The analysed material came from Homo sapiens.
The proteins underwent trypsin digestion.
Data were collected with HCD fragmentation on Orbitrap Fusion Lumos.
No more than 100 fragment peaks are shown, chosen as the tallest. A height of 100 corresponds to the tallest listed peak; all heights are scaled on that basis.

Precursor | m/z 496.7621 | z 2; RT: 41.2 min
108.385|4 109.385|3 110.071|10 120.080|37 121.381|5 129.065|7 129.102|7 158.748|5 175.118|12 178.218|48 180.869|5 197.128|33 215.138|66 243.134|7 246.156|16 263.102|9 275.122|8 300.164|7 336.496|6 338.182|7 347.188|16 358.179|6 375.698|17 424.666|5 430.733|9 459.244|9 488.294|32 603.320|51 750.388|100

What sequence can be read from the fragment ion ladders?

The precursor, m/z 496.7621 with charge state 2+, has neutral mass 991.510 Da.

y ladder as read from the C-terminus, with water plus a proton (19.018) as the base:
y1 175.118: +156.100 = R
y2 246.156: +71.038 = A
y? 488.294: +242.138 = possibly E + L/I, or K + N
y? 603.320: +115.026 = D
y? 750.388: +147.068 = F
Difference between MH+ and the last y ion: 242.13 = possibly E + L/I, or K + N

Putting the steps together: [242.13]FD[242.138]AR. This is not a full sequence.

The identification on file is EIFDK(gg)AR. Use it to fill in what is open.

242.13 Da is EI, whose residues add up to 242.127.
242.138 Da is K(gg), whose residues add up to 242.138.
Calculated mass 991.509 Da; observed 991.510 Da.

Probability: 99%
Peak labels: {"F immonium": 120.080, "y1+": 175.118, "a2+": 215.138, "b2+": 243.134, "y2+": 246.156, "FD internal": 263.102, "y5++": 375.698, "y3+": 488.294, "y4+": 603.320, "y5+": 750.388}